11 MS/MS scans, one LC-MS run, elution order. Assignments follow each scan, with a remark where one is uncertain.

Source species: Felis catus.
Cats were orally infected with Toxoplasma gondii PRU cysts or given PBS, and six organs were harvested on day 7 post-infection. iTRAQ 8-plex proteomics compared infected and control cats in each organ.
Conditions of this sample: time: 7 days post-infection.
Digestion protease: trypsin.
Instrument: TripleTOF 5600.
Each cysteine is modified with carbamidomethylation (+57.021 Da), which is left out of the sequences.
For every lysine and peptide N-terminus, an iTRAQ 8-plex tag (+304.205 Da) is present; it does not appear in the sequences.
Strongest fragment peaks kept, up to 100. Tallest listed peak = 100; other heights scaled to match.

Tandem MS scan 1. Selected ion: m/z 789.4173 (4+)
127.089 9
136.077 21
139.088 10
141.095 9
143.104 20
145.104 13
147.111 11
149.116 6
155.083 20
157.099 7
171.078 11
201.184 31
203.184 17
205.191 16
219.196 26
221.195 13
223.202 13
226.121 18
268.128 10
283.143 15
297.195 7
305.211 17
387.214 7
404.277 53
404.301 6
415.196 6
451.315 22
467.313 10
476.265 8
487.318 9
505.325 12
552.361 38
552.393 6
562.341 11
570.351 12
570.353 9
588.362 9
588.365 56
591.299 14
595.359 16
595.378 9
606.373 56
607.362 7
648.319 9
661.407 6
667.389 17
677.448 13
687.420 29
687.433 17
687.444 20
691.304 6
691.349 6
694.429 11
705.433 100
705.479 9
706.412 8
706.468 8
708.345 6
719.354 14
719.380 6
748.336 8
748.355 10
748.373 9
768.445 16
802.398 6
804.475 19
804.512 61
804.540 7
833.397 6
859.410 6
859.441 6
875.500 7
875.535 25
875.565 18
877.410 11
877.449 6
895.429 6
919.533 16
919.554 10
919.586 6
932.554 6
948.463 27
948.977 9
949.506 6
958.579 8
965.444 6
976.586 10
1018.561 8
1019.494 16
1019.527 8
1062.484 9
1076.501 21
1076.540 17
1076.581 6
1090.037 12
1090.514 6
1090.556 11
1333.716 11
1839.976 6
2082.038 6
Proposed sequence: VTTVVATPGQGPDRPQEVSYTDTK
Assignment confidence: secure
Monoisotopic mass: 3153.6767 Da | Mass error: -11.6 ppm | Organism: Felis catus
Assigned peaks:
  136.077 imm(Y)
  305.211 whole tag
  404.277 b1
  451.315 y1
  487.318 b2-H2O
  505.325 b2
  552.361 y2
  588.365 b3-H2O
  606.373 b3
  667.389 y3
  677.448 a4
  687.433 b4-H2O
  705.433 b4
  768.445 y4
  804.512 b5
  875.565 b6
  948.977 y14^2+
  958.579 b7-H2O
  976.586 b7
  1019.527 b17^2+
  1090.037 y17^2+
  2082.038 y16

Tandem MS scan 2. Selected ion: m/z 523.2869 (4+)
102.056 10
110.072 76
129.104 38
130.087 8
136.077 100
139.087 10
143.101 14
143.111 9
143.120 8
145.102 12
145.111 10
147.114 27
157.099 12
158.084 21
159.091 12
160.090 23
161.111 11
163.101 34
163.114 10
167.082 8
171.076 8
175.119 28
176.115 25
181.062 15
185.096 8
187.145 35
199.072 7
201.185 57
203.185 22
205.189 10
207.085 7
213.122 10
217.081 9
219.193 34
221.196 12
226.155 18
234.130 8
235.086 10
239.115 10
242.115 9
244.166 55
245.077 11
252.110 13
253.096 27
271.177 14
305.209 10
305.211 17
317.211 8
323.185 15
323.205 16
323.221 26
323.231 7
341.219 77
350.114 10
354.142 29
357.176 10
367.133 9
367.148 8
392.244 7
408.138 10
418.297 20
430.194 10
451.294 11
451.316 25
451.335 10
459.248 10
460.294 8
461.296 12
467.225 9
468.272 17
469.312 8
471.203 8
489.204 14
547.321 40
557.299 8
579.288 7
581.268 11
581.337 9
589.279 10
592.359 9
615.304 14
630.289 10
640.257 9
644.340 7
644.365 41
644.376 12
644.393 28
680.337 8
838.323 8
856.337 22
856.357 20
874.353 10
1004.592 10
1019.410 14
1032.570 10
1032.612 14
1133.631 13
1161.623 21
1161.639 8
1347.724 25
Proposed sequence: IRLESEEEGVPSTAIR
Assignment confidence: probable
Monoisotopic mass: 2089.1322 Da | Mass error: -6.5 ppm | Organism: Felis catus
Assigned peaks:
  102.056 imm(E)
  175.119 y1
  271.177 y2-NH3
  418.297 b1
  460.294 y4
  547.321 y5
  644.376 y6
  1032.612 b6
  1161.639 b7
  1347.724 b9

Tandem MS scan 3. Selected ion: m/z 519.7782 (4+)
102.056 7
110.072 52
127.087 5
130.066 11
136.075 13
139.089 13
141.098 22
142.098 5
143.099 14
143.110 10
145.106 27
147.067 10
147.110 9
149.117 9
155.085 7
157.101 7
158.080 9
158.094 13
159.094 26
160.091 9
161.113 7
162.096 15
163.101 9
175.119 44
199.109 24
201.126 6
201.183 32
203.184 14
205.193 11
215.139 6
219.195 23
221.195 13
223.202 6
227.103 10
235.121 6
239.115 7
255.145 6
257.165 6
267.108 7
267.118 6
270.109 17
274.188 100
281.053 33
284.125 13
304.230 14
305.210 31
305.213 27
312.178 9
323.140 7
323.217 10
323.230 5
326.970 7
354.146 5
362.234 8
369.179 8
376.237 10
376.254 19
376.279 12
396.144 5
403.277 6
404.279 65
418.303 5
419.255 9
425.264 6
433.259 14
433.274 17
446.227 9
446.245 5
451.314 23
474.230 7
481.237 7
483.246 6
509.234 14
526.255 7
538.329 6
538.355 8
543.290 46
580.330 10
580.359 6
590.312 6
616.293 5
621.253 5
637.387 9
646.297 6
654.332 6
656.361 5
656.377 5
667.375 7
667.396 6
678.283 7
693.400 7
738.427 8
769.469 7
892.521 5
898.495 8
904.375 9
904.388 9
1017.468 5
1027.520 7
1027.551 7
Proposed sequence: VPEGPGAHEELLPGDVR
Assignment confidence: secure
Monoisotopic mass: 2075.0954 Da | Mass error: -5.6 ppm | Organism: Felis catus
Assigned peaks:
  102.056 imm(E)
  110.072 imm(H)
  158.094 y1-NH3
  175.119 y1
  257.165 y2-NH3
  270.109 internal PGD
  274.188 y2
  284.125 internal PEG
  305.213 whole tag
  369.179 internal PGDV
  376.279 a1
  404.279 b1
  446.245 y4
  509.234 internal HEEL
  526.255 y5-NH3
  543.290 y5
  654.332 b10^2+
  656.377 y6
  769.469 y7
  898.495 y8
  1027.551 y9

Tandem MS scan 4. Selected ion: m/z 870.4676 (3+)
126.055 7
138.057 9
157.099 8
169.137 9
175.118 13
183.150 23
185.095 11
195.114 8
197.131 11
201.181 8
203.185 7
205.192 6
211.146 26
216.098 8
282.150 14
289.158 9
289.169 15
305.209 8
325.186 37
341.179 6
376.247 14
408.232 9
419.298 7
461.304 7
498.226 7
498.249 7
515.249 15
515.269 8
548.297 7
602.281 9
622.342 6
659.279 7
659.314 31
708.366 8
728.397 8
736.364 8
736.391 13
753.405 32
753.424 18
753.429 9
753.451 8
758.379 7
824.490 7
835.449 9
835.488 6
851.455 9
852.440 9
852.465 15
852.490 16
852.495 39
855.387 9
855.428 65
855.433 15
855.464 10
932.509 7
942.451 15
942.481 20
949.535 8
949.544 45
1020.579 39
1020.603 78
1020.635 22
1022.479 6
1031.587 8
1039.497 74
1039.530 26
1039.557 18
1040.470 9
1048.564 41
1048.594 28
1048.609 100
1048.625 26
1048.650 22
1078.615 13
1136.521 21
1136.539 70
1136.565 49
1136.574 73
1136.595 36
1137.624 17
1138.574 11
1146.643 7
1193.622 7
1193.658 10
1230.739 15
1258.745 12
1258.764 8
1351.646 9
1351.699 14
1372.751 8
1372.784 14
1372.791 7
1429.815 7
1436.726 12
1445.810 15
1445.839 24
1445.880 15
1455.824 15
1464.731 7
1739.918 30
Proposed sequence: RYEVPVPLNTPPSPVGSPENR
Assignment confidence: secure
Monoisotopic mass: 2608.3916 Da | Mass error: -4.1 ppm | Organism: Felis catus
Assigned peaks:
  175.118 y1
  289.158 y2
  325.186 internal PLN
  341.179 internal SPVG
  498.226 y4-NH3
  515.249 y4
  602.281 y5
  659.314 y6
  736.391 b3-NH3
  753.424 b3
  758.379 y7
  824.490 a4
  835.449 b4-NH3
  852.490 b4
  855.433 y8
  932.509 b5-NH3
  942.451 y9
  949.544 b5
  1022.479 y10-NH3
  1031.587 b6-NH3
  1039.530 y10
  1039.557 b17-NH3^2+
  1048.609 b6
  1136.565 y11
  1258.745 b8
  1351.646 y13
  1372.791 b9
  1455.824 b10-H2O
  1464.731 y14
  1739.918 y17-H2O

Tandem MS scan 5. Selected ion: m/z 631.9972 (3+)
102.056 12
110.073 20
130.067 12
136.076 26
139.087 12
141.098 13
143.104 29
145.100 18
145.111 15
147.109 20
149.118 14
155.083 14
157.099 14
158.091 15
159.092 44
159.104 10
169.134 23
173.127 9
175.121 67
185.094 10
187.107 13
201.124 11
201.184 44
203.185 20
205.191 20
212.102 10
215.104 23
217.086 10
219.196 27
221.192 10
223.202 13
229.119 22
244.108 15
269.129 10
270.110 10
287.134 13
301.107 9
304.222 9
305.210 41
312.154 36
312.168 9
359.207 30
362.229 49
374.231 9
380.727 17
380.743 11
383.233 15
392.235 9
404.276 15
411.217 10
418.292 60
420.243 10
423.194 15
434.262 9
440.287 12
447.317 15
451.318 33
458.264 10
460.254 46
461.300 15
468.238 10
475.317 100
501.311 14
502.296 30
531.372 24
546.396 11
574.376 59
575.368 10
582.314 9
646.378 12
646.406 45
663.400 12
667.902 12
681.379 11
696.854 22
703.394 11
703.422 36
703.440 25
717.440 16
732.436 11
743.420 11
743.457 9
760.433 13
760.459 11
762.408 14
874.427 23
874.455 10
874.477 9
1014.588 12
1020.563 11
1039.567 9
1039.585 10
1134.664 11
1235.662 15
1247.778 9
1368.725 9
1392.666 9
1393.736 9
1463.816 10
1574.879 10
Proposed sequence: RGLEMEGWEVVER
Assignment confidence: favoured
Assigned peaks:
  102.056 imm(E)
  158.091 y1-NH3
  159.092 imm(W)
  175.121 y1
  287.134 y2-NH3
  380.727 b4^2+
  501.311 b2-NH3
  502.296 y4
  696.854 b9^2+
  760.459 b4
  874.455 y7
  874.477 b5-NH3
  1020.563 b6
  1392.666 b9

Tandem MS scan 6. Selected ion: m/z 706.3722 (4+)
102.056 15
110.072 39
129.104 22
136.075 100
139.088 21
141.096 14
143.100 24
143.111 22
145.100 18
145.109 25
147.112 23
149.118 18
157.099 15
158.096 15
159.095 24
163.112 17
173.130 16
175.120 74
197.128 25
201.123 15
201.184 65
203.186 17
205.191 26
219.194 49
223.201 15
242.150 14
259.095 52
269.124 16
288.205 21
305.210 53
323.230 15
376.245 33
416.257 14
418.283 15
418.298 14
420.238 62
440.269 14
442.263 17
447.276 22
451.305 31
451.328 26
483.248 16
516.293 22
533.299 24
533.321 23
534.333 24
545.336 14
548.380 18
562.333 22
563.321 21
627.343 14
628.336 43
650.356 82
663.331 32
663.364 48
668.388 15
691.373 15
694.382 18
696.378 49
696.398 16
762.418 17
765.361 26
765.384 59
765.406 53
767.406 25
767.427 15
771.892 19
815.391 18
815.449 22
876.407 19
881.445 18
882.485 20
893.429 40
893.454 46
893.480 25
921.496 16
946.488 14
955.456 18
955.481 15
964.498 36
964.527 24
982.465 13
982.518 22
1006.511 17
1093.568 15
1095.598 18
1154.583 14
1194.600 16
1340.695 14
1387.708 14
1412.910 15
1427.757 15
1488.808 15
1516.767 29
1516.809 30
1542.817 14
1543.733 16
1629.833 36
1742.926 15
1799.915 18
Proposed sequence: AASEYEKEITSLQNSFQLR
Assignment confidence: probable
Monoisotopic mass: 2821.5071 Da | Mass error: -16.8 ppm | Organism: Felis catus
Assigned peaks:
  136.075 imm(Y)
  158.096 y1-NH3
  175.120 y1
  288.205 y2
  305.210 whole tag
  376.245 b1
  416.257 y3
  447.276 b2
  563.321 y4
  650.356 y5
  663.364 b4
  694.382 b7^2+
  815.449 b9^2+
  955.456 b6
  1488.808 a8
  1516.809 b8
  1799.915 b11-H2O

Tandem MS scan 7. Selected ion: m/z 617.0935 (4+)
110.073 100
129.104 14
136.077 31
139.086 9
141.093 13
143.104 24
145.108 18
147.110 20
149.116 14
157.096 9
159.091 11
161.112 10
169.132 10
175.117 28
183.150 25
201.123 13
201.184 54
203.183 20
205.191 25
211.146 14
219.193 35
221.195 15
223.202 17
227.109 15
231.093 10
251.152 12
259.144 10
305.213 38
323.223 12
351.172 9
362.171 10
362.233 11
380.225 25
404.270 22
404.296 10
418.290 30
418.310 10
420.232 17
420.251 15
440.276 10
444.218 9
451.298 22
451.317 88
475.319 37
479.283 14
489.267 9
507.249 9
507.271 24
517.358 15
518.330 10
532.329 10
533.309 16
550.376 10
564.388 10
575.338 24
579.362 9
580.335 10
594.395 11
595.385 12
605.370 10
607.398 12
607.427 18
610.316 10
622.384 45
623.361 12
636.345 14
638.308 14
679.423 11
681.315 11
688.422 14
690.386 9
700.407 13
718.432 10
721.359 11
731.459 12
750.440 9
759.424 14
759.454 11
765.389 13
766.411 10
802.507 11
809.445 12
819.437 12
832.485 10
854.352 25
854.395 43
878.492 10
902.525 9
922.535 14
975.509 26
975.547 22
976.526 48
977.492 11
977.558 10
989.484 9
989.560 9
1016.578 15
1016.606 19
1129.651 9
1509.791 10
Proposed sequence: DSMTDVIVQHLITEQK
Assignment confidence: secure
Monoisotopic mass: 2464.3457 Da | Mass error: -0.3 ppm | Organism: Felis catus
Assigned peaks:
  110.073 imm(H)
  305.213 whole tag
  420.232 b1
  451.317 y1
  479.283 a2
  489.267 b2-H2O
  507.271 b2
  518.330 y6^2+
  610.316 a3
  638.308 b3
  700.407 y9^2+
  721.359 b4-H2O
  854.395 b5
  922.535 y5

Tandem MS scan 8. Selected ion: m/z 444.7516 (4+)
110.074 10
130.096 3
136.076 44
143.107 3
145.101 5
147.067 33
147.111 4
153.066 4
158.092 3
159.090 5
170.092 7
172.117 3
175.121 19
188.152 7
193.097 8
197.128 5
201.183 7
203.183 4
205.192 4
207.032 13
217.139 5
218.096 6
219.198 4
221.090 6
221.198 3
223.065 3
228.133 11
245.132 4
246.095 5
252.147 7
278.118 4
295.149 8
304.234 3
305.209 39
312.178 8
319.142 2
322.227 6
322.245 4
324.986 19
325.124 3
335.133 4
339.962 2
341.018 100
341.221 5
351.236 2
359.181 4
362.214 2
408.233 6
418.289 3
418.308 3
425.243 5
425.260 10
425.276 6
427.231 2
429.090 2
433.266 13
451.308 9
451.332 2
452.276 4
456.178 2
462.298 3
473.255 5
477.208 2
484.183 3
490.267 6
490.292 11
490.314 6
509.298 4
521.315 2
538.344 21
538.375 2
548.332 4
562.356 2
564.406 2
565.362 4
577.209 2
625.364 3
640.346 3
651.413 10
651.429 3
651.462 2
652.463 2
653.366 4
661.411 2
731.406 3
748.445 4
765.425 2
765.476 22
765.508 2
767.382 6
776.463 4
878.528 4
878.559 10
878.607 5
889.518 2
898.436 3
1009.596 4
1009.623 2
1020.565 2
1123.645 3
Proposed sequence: QGYNMLNLLIHR
Assignment confidence: secure
Monoisotopic mass: 1774.9819 Da | Mass error: -2.6 ppm | Organism: Felis catus
Assigned peaks:
  110.074 imm(H)
  136.076 imm(Y)
  158.092 y1-NH3
  175.121 y1
  295.149 y2-NH3
  312.178 y2
  335.133 internal GYN
  341.221 internal LNL
  408.233 y3-NH3
  425.260 y3
  433.266 b1
  462.298 a2
  490.292 b2
  521.315 y4-NH3
  538.344 y4
  625.364 a3
  651.429 y5
  653.366 b3
  748.445 y6-NH3
  765.476 y6
  878.559 y7
  898.436 b5
  1009.596 y8
  1123.645 y9

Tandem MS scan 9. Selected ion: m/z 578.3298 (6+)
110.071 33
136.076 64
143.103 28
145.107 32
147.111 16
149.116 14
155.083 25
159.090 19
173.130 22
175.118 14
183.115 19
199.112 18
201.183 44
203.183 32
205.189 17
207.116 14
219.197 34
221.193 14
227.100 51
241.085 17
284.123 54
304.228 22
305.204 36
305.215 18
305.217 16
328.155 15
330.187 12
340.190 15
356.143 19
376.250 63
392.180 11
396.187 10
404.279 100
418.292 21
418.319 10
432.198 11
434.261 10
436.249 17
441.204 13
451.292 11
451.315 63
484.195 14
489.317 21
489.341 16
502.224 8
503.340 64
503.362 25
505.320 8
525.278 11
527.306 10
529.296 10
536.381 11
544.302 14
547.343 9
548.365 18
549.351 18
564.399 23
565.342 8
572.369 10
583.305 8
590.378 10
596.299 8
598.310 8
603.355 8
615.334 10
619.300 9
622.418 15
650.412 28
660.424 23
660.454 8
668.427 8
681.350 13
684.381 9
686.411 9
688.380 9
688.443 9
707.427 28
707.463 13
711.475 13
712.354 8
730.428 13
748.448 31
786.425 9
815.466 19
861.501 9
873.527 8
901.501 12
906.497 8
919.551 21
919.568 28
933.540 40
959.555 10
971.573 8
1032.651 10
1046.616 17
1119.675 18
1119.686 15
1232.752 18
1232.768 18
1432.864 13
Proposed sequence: VVFGPELVSLGPEEQFTVLSLSAGRPK
Assignment confidence: secure
Monoisotopic mass: 3463.9540 Da | Mass error: -5.4 ppm
Assigned peaks:
  284.123 internal GPE
  356.143 internal PEE
  404.279 b1
  451.315 y1
  503.340 b2
  548.365 y2
  622.418 a3
  650.412 b3
  688.380 y16^3+
  707.427 b4
  919.568 y6
  933.540 b6
  1032.651 y7
  1046.616 b7
  1119.675 y8
  1232.768 y9
  1432.864 y11

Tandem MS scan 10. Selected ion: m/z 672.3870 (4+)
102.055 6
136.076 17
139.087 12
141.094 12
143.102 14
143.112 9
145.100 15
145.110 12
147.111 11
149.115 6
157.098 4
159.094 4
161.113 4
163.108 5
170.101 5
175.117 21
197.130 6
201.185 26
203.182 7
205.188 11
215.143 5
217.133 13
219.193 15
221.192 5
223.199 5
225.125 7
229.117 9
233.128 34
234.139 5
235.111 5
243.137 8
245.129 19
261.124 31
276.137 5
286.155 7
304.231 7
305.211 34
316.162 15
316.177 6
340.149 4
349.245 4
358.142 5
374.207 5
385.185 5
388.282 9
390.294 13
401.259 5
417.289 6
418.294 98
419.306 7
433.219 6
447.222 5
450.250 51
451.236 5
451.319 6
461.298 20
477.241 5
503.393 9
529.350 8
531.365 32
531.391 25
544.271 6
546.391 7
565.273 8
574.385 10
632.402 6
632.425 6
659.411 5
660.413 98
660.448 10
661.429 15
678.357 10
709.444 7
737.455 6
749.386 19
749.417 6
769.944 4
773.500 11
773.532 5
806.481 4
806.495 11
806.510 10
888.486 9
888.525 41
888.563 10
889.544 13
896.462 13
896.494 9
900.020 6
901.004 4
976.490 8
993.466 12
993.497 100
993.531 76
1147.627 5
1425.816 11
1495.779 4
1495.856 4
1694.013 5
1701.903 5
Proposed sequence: LLELDPYLKPFALDFQR
Assignment confidence: secure
Monoisotopic mass: 2685.5355 Da | Mass error: -6.2 ppm | Organism: Felis catus
Assigned peaks:
  102.055 imm(E)
  136.076 imm(Y)
  175.117 y1
  286.155 y2-NH3
  305.211 whole tag
  316.162 internal PFA
  374.207 internal PYL
  418.294 b1
  433.219 y3-NH3
  447.222 internal FALD
  450.250 y3
  503.393 a2
  531.391 b2
  544.271 internal PFALD
  565.273 y4
  632.425 a3
  660.413 b3
  678.357 y5
  749.386 y6
  769.944 y10^2+
  773.500 b4
  806.510 internal PYLK
  888.525 b5
  896.462 y7
  900.020 y12^2+
  976.490 y8-NH3
  993.531 y8
  1425.816 y9
  1694.013 b9

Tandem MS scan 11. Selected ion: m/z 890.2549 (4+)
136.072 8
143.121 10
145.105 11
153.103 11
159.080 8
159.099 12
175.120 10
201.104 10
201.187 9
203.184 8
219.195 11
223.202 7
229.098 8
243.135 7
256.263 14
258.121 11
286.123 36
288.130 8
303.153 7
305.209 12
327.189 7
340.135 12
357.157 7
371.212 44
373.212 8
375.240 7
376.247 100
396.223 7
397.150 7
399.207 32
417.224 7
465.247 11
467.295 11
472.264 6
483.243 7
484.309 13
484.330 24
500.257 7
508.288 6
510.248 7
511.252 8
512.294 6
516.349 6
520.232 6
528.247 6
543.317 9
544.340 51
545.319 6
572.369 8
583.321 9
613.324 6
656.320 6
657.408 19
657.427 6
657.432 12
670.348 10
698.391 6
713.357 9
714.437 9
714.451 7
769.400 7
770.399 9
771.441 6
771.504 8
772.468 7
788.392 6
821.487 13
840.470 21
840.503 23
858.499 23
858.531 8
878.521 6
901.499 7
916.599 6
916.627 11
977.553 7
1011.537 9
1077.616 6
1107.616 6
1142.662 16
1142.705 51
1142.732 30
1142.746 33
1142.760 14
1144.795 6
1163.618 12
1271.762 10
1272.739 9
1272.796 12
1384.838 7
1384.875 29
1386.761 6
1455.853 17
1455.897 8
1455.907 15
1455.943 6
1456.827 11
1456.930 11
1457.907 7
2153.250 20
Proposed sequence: APALGGSFTGLEPMGLLWALEPEKPLVR
Assignment confidence: secure
Monoisotopic mass: 3556.9941 Da | Mass error: -1.0 ppm | Organism: Felis catus
Assigned peaks:
  175.120 y1
  286.123 internal PMG
  376.247 b1
  396.223 internal PALGG
  399.207 internal PMGL
  467.295 y4-NH3
  484.330 y4
  512.294 internal PMGLL
  516.349 a3
  544.340 b3
  657.427 b4
  714.451 b5
  821.487 y11^2+
  840.503 b7-H2O
  858.499 b7
  916.627 y5
  1142.732 y7
  1163.618 b10
  1271.762 y8
  1384.838 y9
  1455.897 y10
  2153.250 y16